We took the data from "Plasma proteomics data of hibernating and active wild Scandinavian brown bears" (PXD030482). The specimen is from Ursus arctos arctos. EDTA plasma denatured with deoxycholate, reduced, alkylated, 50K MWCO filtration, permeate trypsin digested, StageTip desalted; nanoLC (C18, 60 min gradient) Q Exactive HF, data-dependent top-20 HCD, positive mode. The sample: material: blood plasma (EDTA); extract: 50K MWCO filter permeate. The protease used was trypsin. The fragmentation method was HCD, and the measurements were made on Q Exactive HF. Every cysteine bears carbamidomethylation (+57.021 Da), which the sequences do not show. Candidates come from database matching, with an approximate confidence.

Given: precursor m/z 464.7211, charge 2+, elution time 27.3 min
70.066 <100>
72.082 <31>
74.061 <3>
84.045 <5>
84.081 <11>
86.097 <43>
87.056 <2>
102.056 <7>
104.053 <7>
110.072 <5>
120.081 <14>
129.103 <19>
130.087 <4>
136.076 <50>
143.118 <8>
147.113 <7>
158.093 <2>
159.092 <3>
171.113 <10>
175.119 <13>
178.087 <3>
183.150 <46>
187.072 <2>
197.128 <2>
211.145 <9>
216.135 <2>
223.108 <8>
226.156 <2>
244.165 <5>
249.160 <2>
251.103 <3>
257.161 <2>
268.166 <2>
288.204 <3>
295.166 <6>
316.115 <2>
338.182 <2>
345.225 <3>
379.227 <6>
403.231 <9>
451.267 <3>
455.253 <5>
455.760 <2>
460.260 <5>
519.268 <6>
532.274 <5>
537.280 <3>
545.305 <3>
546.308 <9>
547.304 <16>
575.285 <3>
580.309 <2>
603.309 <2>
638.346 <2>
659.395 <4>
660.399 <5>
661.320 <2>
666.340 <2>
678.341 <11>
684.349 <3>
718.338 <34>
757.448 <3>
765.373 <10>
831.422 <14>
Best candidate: YSMSWVR (high)
Mass error: +0.4 ppm
Share of listed intensity explained: 25%
Backbone bonds with an ion: 4 of 6
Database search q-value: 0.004
Measured neutral mass: 927.428 Da
Specificity: one end was not made by the enzyme
Order not fixed by the main ion series: S4-V6
Peak identities:
m/z 136.076: imm(Y)
m/z 72.082: imm(V)
m/z 547.304: y4
m/z 175.119: y1
m/z 678.341: y5
m/z 765.373: y6
m/z 223.108: a2
m/z 104.053: imm(M)
m/z 251.103: b2
m/z 159.092: imm(W)
m/z 257.161: y2-17
m/z 158.093: y1-17
m/z 661.320: y5-17